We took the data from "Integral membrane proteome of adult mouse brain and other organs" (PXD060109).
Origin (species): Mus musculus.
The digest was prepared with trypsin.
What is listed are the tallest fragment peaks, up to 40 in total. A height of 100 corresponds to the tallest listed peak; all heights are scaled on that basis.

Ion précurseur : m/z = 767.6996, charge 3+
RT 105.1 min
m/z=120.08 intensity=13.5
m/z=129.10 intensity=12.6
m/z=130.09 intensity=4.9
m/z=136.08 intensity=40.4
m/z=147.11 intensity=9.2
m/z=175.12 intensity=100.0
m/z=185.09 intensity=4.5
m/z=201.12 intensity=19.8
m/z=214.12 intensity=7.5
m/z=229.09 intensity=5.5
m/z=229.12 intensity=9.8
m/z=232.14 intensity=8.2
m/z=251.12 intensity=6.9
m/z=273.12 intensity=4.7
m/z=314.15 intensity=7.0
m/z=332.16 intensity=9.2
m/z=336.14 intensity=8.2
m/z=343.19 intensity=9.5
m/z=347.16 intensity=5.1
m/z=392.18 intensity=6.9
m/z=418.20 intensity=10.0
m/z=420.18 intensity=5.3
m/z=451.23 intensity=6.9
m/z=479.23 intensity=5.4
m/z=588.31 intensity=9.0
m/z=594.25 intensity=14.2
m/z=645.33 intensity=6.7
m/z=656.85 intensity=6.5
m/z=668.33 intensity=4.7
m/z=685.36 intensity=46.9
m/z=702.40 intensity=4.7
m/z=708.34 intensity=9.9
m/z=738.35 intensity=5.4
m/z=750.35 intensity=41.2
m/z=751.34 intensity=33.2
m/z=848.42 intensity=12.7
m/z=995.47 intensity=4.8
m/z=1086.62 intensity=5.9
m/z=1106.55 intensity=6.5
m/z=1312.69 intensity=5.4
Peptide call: DLYANNVLSGGTTM[Oxidation]YPGIAD[Carbamidomethyl]R (tentative, 40%)
Identified fragments:
175.12: y1
347.16: y2
418.20: y3
588.31: y5
685.36: y6
343.19: y6++
848.42: y7
995.47: y8
229.12: b2
392.18: b3
668.33: y6-NH3
201.12: a2
214.12: internal NV
229.09: internal NN
136.08: immonium Y